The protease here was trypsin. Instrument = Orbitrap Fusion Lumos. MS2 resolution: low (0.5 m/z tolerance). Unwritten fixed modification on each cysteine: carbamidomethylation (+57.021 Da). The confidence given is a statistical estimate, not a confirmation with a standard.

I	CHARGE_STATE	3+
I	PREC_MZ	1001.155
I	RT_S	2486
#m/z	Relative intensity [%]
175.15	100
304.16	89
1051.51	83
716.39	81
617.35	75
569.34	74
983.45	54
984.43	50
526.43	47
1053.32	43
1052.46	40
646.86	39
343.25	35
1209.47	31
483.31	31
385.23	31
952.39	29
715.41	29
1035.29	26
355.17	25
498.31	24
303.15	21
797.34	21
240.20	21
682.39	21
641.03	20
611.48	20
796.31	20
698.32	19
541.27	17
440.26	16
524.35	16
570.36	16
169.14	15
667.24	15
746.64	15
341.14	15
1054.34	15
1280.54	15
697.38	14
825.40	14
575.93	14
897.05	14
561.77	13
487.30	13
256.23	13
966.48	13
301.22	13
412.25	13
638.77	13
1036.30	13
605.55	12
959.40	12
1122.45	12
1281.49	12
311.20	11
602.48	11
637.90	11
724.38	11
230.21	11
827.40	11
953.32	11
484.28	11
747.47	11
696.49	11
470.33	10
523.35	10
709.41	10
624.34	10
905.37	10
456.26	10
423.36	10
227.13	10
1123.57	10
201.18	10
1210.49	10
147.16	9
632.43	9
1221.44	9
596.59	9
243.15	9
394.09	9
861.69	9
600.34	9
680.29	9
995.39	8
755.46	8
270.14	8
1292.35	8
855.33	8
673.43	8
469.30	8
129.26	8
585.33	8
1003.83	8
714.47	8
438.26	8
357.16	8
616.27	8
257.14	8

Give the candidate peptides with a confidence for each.
GNETQHEGVTPAAAETQASAPEQKPEPVK
Confidence: firm, 99%

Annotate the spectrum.
ion	m/z
y1	147.16
b3	301.22
y3	343.25
y9++	526.43
y5	569.34
y5 M+1	570.36
b11++	575.93
b12++	611.48
y12++	641.03
b13++	646.86
b6	667.24
b14++	682.39
y6	697.38
y14++	755.46
b7	796.31
b16++	797.34
y7	825.40
y16++	855.33
b17++ or y25-H2O+++	861.69
b18++	897.05
b9	952.39
b9 M+1	953.32
p-H2O+++	995.39
y9	1051.51
y9 M+1	1052.46
b10	1053.32
b10 M+1	1054.34
y10 or a11	1122.45
y11	1209.47
y11 M+1	1210.49
b12	1221.44
y12	1280.54
y12 M+1	1281.49

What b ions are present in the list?
b3, b6, b7, b9, b10, b11, b12, b13, b14, b16 and b18.

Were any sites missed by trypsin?
Count: 0.